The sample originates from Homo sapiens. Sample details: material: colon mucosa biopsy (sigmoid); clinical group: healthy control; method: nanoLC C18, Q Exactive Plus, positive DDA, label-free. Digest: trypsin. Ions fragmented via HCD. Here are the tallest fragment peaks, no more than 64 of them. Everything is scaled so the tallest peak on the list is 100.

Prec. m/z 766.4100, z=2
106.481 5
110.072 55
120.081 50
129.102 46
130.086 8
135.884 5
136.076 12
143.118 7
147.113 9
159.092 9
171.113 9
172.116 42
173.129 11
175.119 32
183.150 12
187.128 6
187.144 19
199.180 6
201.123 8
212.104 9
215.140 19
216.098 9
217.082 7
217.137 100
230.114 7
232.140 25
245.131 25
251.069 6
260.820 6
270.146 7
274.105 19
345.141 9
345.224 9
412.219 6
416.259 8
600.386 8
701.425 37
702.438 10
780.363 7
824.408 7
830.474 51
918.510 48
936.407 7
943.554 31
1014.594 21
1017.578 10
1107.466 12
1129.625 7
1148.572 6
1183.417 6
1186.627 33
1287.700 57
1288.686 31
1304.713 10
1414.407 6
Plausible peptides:
* MITGDALETALAIGR (firm, 99%)
Molecular formula: C65H114N18O22S
Share of listed intensity explained: 51%
Bond coverage: 12 of 14
Measured neutral mass: 1530.805 Da
Stretches of unproven order: M1-I2, A10-L11
Assignments:
- int IG-CO, 143.12
- int IG, 171.11
- y1, 175.12
- int IT-CO, 187.14
- int IT, 215.14
- a2, 217.14
- y2, 232.14
- b2, 245.13
- int TGD, 274.11
- int TGDA, 345.14
- y3, 345.22
- y4, 416.26
- y6, 600.39
- y7, 701.43
- y8, 830.47
- y9, 943.55
- y10, 1014.59
- y11, 1129.63
- y12, 1186.63
- y13, 1287.70